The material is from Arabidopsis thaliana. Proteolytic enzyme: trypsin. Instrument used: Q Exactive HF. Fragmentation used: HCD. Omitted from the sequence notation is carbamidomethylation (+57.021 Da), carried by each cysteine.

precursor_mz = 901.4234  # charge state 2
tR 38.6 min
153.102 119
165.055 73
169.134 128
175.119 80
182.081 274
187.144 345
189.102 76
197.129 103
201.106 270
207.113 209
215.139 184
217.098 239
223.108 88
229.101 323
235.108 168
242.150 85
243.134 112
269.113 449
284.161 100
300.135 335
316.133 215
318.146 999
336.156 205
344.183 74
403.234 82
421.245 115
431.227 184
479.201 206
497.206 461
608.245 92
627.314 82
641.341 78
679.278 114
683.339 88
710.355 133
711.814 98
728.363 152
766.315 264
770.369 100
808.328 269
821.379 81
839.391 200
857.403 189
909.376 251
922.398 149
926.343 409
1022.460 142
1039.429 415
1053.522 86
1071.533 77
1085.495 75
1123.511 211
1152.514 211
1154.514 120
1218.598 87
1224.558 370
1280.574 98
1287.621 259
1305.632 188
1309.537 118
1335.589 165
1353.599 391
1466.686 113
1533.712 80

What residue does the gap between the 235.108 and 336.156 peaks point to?
That is a gap of 101.048, so it matches threonine (T) (residue mass 101.048).

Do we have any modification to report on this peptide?
None to report.

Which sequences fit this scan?
1. FSTIETTLTHSSPMSY: 0.99

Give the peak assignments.
182.081 y1+
269.113 y2+
497.206 y4+
808.328 y7+
909.376 y8+
1022.460 y9+
1123.511 y10+
1224.558 y11+
1353.599 y12+
1466.686 y13+
235.108 b2+
336.156 b3+
1218.598 b11+
1305.632 b12+
1533.712 b14+
479.201 y4-H2O+
1335.589 y12-H2O+
217.098 b2-H2O+
318.146 b3-H2O+
431.227 b4-H2O+
1287.621 b12-H2O+
207.113 a2+
187.144 internal TI-CO
197.129 internal TI-H2O
201.106 internal PM-CO
215.139 internal TI
229.101 internal PM
243.134 internal IE
316.133 internal SPM
344.183 internal TIE

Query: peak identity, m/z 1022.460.
For m/z 1022.460, the assignment is y9+: the last 9 residues (LTHSSPMSY), charge 1+.

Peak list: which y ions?
y1, y2, y4, y7, y8, y9, y10, y11, y12 and y13.

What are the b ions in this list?
b2, b3, b11, b12 and b14.

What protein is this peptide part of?
12S seed storage protein CRB (CRB, P15456), residues 435 to 450.